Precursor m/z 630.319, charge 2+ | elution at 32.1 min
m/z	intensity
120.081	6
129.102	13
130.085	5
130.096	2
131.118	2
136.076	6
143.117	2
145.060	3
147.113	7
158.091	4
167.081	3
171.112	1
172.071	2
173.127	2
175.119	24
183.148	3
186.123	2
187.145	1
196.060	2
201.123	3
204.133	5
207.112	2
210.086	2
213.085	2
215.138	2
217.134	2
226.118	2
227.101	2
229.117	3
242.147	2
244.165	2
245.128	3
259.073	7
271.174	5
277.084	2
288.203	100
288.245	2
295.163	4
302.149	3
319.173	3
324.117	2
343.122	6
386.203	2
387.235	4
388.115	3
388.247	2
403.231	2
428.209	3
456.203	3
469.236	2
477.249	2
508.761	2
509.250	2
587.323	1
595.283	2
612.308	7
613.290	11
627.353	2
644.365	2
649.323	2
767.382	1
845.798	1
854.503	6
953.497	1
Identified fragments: [(147.113, "y1"), (204.133, "y2"), (388.247, "y4"), (644.365, "y6"), (854.503, "y8"), (277.084, "b2"), (129.102, "y1-H2O"), (130.085, "y1-NH3"), (186.123, "y2-H2O"), (627.353, "y6-NH3"), (213.085, "b2-CH4SO"), (259.073, "b2-H2O"), (388.115, "b3-H2O")]
Plausible peptides:
1) EM(+15.99)EPLQQALGK [strong, 90%]
Mods: oxidation on M2 | Chemical formula: C53H90N14O19S | Intensity explained: 18% | Bonds covered: 6 of 10 | Precursor neutral mass: 1258.623 Da

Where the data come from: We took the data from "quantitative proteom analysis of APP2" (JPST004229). Sample source (organism): Arabidopsis thaliana. The enzyme used for digestion was trypsin. Spectra were acquired by HCD fragmentation; the instrument was Orbitrap Exploris 480.